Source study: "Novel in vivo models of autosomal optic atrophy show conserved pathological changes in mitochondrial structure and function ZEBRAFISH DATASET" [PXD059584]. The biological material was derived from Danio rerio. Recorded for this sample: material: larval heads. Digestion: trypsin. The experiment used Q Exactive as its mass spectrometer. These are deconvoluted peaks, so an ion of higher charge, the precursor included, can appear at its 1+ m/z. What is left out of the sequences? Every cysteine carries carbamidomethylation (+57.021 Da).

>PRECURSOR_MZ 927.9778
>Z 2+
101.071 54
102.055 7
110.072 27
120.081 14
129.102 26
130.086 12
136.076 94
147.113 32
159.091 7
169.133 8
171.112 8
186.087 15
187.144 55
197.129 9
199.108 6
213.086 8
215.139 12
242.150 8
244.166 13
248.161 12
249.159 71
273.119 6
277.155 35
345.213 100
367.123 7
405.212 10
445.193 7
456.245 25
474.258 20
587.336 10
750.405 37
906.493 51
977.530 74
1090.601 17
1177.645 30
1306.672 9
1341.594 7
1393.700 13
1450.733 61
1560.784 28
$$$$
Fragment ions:
imm(Q): 101.071
imm(E): 102.055
y1-H2O: 129.102
y1-NH3: 130.086
imm(Y): 136.076
y1: 147.113
internal PT-CO: 171.112
internal QG: 186.087
internal PT: 199.108
internal LQ: 242.150
y2: 248.161
a2: 249.159
internal QGS: 273.119
b2: 277.155
y3: 345.213
b3: 405.212
y4-H2O: 456.245
y4: 474.258
y5: 587.336
y6: 750.405
y8: 906.493
y9: 977.530
y10: 1090.601
y11: 1177.645
y12: 1306.672
y14: 1450.733
y15-H2O: 1560.784
Sequences that fit: {"YLQGSESIAGVYLEPTK": 0.99}
PTMs: none | Precursor mass error: -0.0 ppm | Matched intensity: 82% | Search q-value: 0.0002 | Source protein: Plectin isoform X1 (plecb, A0A8M9PDC8) | Position in protein: 4738-4754 | Taxon: Danio rerio | Precursor neutral mass: 1853.941 Da | Order not fixed by the main ion series: Y1-L2, G4-S5, G10-V11